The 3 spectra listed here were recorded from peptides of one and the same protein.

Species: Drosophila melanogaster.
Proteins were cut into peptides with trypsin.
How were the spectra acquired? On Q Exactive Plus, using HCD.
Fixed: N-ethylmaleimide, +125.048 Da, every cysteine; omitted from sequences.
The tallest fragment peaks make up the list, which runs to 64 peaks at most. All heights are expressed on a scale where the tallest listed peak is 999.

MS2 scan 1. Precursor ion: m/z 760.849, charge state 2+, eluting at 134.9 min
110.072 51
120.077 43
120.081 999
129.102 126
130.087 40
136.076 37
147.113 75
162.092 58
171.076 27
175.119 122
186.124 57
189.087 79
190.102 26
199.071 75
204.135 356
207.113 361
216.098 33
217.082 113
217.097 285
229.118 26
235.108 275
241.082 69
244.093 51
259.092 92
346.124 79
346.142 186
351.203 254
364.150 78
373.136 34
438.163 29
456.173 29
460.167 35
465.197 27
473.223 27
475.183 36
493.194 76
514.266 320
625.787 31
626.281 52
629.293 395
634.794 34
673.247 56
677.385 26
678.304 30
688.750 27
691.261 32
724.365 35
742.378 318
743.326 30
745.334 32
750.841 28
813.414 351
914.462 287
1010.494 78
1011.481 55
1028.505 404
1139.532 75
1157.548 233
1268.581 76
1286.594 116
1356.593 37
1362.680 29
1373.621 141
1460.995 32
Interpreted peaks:
F immonium	120.081
y9	1028.505
y5	629.293
a2	207.113
y2	204.135
y7	813.414
y4	514.266
y6	742.378
y8	914.462
b2-H2O	217.097
b2	235.108
y3	351.203
y10	1157.548
b3-H2O	346.142
y12	1373.621
y1-H2O	129.102
y11	1286.594
int SE	217.082
int EE	259.092
int SEE	346.124
int SE-CO	189.087
b3	364.150
y9-H2O	1010.494
y11-H2O	1268.581
b4	493.194
y10-H2O	1139.532
y1	147.113
int SE-H2O	199.071
int EE-H2O	241.082
y2-H2O	186.124
y9-NH3	1011.481
int EN	244.093
y1-NH3	130.087
Y immonium	136.076
b4-H2O	475.183
y6-H2O	724.365
int SEEN	460.167
y11-H2O++	634.794
int EEN	373.136
int NT	216.098
b6-NH3	691.261
y12-H2O++	678.304
a4	465.197
int ID	229.118
Leading candidate: FSEENTAIDYFGK
Confidence: very high
Also possible: none found

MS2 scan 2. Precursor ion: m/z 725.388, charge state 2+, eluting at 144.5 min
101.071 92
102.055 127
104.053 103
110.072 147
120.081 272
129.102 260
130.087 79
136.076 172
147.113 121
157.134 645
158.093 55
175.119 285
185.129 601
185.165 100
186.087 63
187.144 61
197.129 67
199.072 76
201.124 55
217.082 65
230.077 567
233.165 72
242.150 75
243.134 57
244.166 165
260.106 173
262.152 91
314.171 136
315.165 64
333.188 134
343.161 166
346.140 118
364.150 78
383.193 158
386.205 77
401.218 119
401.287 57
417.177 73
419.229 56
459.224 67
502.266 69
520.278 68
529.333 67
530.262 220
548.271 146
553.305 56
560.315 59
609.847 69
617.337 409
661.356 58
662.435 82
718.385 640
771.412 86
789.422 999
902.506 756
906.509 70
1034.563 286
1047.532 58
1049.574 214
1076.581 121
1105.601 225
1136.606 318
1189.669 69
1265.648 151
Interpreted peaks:
y8	789.422
y9	902.506
a2	157.134
y7	718.385
b2	185.129
y6	617.337
y11	1136.606
y1	175.119
F immonium	120.081
b5-H2O	530.262
y10	1049.574
b4-H2O	383.193
y12	1265.648
b5	548.271
b3	314.171
y3	333.188
E immonium	102.055
int ESF-H2O	346.140
y2	262.152
y8-H2O	771.412
int ESF	364.150
y8-H2O++	386.205
int ES-H2O	199.072
a5	520.278
int ES	217.082
y5	560.315
b6	661.356
int IE	243.134
int SFLA	419.229
y1-NH3	158.093
Leading candidate: AIESFLATGNIASR
Confidence: very high
Also possible: none found

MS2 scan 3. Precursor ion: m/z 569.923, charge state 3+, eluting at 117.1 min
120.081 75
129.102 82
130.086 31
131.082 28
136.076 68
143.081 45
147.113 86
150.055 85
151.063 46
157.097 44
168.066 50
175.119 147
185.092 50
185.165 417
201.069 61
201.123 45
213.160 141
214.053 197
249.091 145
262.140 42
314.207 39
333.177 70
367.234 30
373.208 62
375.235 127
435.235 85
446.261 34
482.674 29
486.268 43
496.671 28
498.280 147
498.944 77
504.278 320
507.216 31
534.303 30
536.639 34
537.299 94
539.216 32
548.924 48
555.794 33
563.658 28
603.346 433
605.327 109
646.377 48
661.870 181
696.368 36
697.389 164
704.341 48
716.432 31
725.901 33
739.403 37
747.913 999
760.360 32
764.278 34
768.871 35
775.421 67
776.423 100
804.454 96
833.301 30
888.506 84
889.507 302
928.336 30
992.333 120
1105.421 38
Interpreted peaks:
y5	603.346
y4	504.278
y1	175.119
y3	375.235
b7	992.333
y4-H2O	486.268
b8	1105.421
b6	764.278
y6	716.432
b7-CH4SO	928.336
b7++	496.671
Leading candidate: M(+15.99)DEKEDCIVESIR
Confidence: very high
Also possible: none found
Probably mixed in: TM(+15.99)LESLIADK [z=2] - y1 147.113, b2 249.091, y2 262.140, y3 333.177, y4 446.261, y6 646.377, y7 775.421, y8 888.506

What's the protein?
DNA-directed RNA polymerase I subunit RPA2 (Polr1B, P20028).

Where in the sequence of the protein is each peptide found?
AIESFLATGNIASR (429-442), MDEKEDCIVESIR (833-845), FSEENTAIDYFGK (943-955).

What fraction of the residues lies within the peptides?
In residues: 40 of 1129, or 4%.